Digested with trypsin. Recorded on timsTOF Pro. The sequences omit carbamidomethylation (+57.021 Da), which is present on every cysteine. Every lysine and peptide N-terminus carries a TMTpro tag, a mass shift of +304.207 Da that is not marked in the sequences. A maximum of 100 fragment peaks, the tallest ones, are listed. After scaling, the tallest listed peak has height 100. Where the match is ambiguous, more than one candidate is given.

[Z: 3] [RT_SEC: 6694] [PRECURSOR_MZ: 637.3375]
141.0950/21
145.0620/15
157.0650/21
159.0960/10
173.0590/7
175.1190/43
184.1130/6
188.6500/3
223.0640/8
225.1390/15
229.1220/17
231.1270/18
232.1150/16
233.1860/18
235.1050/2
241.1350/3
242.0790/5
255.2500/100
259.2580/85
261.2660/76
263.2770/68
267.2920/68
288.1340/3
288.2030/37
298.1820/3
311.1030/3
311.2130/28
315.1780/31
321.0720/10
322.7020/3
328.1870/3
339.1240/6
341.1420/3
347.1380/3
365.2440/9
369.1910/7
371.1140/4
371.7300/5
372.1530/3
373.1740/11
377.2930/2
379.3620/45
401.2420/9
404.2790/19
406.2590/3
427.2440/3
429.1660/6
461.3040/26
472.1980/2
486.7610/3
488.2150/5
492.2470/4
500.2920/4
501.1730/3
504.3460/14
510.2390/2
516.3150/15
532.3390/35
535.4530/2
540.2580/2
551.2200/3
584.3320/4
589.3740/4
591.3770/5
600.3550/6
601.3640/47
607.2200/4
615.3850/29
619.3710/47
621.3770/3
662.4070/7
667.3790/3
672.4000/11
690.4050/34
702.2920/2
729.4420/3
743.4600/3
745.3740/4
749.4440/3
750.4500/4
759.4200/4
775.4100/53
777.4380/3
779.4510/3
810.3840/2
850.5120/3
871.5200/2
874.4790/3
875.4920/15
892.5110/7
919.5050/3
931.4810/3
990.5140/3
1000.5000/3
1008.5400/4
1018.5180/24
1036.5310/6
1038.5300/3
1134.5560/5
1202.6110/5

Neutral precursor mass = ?
1908.991 Da, where the mass equals 3 times (m/z − 1.00728).

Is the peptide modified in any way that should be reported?
No, none to report.

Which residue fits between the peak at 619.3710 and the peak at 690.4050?
The interval measures 71.0340 and matches alanine (A), residue mass 71.0371.

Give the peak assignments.
y6+: 775.4100
b4-H2O+: 601.3640
b4+: 619.3710
y1+: 175.1190
y2+: 288.2030
b3+: 532.3390
b5+: 690.4050
y5+: 615.3850
b2+: 461.3040
y9+: 1018.5180
b1+: 404.2790
y4+: 516.3150
a3+: 504.3460
b5-H2O+: 672.4000
b9+: 1036.5310
internal CVLD: 488.2150
a4+: 591.3770
b6-H2O+: 759.4200
b8-H2O+: 931.4810
y7+: 874.4790
internal SVC: 347.1380
b6+: 777.4380
internal VLD: 328.1870
a6+: 749.4440

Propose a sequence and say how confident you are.
VGASASDGSVCVLDLR
Probability correct: 99%

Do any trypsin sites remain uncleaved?
No site was missed.